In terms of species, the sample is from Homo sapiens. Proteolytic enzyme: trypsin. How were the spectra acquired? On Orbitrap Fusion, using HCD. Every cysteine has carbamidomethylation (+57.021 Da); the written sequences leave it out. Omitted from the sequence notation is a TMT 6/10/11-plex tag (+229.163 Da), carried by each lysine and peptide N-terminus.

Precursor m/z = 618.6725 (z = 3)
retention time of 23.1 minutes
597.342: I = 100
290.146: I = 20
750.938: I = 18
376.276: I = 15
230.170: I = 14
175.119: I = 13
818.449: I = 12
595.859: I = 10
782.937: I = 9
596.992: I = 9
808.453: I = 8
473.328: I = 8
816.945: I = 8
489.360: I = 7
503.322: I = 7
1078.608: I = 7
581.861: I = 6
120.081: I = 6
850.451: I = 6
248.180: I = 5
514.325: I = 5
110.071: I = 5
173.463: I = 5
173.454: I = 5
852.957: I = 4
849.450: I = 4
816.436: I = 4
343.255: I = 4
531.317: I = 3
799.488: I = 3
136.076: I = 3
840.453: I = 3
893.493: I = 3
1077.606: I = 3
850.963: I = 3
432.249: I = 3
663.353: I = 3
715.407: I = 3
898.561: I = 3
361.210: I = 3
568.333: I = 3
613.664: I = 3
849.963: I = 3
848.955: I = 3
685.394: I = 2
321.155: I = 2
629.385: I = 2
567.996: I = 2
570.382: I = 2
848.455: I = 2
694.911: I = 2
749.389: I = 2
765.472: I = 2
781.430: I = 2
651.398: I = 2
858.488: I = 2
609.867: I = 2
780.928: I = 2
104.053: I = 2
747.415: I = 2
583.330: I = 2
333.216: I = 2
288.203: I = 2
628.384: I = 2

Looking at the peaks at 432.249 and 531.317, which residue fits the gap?
The spacing of 99.068 matches valine (V), whose residue mass is 99.068.

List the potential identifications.
MAVM[Oxidation]AMVIKDDR
Posterior probability: 90%
Not ruled out: MAVMAM[Oxidation]VIKDDR (5%)
The doubt is over which residue is modified.

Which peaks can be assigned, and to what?
175.119 y1 +R | 290.146 y2 +D | 361.210 b1 +M | 432.249 b2 +A | 531.317 b3 +V | 749.389 b5 +M[Oxidation]A | 782.937 b10^2+ | 840.453 b11^2+ +D | 858.488 y5-17 | 685.394 b5-64 | 816.436 b6-64 | 333.216 a1 | 503.322 a3 | 597.342 precursor-64^3+ | 104.053 immonium M | 230.170 intact tag